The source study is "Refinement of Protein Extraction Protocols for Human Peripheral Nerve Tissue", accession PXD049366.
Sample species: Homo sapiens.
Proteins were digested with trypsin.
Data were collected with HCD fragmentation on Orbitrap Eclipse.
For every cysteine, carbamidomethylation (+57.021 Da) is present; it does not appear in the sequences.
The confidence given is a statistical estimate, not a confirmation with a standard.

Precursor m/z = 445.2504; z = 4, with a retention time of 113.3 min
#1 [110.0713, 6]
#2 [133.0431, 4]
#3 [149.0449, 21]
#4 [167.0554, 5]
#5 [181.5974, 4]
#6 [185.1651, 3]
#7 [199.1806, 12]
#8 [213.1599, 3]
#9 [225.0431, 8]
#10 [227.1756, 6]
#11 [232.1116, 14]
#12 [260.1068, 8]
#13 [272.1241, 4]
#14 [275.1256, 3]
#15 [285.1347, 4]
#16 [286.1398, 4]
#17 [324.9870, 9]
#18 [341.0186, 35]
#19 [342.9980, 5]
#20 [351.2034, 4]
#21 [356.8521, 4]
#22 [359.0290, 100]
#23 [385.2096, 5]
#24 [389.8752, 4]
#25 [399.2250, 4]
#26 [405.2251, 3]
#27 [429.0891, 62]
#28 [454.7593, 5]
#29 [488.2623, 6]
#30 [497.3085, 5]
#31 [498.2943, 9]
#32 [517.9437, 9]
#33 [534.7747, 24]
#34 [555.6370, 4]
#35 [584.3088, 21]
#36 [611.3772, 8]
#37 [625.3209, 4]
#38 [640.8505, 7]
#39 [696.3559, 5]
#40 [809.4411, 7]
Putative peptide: LLGNVLVCVLAHHFGK at M+1 90%
PTMs: only the fixed ones | Matched intensity: 27% | Bond coverage: 10 of 15 | Measured neutral mass: 1776.972 Da (M+1 peak)
What each peak is:
#1 [110.0713, 6] (H immonium)
#2 [133.0431, 4] (C(cam) immonium)
#3 [149.0449, 21] (?)
#4 [167.0554, 5] (?)
#5 [181.5974, 4] (?)
#6 [185.1651, 3] (?)
#7 [199.1806, 12] (a2)
#8 [213.1599, 3] (?)
#9 [225.0431, 8] (?)
#10 [227.1756, 6] (b2)
#11 [232.1116, 14] (?)
#12 [260.1068, 8] (?)
#13 [272.1241, 4] (?)
#14 [275.1256, 3] (?)
#15 [285.1347, 4] (?)
#16 [286.1398, 4] (?)
#17 [324.9870, 9] (?)
#18 [341.0186, 35] (?)
#19 [342.9980, 5] (?)
#20 [351.2034, 4] (y3)
#21 [356.8521, 4] (y9+++)
#22 [359.0290, 100] (?)
#23 [385.2096, 5] (?)
#24 [389.8752, 4] (y10+++)
#25 [399.2250, 4] (?)
#26 [405.2251, 3] (y7++)
#27 [429.0891, 62] (?)
#28 [454.7593, 5] (y8++)
#29 [488.2623, 6] (y4)
#30 [497.3085, 5] (b5)
#31 [498.2943, 9] (?)
#32 [517.9437, 9] (?)
#33 [534.7747, 24] (y9++)
#34 [555.6370, 4] (?)
#35 [584.3088, 21] (y10++)
#36 [611.3772, 8] (?)
#37 [625.3209, 4] (y5)
#38 [640.8505, 7] (y11++)
#39 [696.3559, 5] (y6)
#40 [809.4411, 7] (y7)